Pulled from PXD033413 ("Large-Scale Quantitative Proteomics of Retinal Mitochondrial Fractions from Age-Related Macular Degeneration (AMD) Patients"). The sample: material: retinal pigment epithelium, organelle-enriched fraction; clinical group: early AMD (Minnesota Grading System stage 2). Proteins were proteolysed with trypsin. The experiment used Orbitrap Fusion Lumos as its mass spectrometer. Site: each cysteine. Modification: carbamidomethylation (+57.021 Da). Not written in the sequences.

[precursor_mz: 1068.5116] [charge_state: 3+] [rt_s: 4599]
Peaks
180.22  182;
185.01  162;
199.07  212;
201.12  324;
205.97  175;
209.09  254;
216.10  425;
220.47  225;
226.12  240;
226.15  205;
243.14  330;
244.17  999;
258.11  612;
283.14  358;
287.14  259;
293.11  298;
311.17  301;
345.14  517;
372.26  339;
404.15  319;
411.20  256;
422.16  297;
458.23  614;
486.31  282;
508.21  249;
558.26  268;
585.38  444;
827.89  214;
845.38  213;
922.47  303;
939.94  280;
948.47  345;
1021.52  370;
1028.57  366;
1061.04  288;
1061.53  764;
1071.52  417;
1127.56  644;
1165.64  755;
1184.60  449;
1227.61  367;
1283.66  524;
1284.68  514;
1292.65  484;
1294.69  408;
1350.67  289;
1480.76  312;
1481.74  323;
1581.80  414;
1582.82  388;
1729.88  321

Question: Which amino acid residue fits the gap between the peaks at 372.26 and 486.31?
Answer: Observed 114.05, residue mass 114.04, matched to asparagine (N).

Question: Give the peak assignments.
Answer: 244.17 (y2+); 372.26 (y3+); 486.31 (y4+); 585.38 (y5+); 1028.57 (y9+); 1165.64 (y10+); 1294.69 (y11+); 1480.76 (y12+); 1581.80 (y13+); 1021.52 (y17++); 1127.56 (y19++); 1227.61 (y21++); 201.12 (b2+); 458.23 (b4+); 226.15 (y2-H2O+); 1061.04 (y18-H2O++); 1061.53 (y18-NH3++); 311.17 (b3-H2O+); 216.10 (internal-SQ); 243.14 (internal-NK); 258.11 (internal-QE); 283.14 (internal-PGQ); 293.11 (internal-EY); 345.14 (internal-SQE); 411.20 (internal-PGQQ)

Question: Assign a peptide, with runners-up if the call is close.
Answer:
1. LSQEYESIDPGQQFTWEHSNLEVNKPK 99%

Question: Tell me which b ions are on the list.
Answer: b2 and b4.

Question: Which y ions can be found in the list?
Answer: y2, y3, y4, y5, y9, y10, y11, y12, y13, y17, y19 and y21.

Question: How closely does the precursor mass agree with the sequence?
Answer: Theoretical m/z 1068.5142; mass error -2.4 ppm.

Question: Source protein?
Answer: Receptor-type tyrosine-protein phosphatase S (PTPRS, Q13332), residues 1393 to 1419.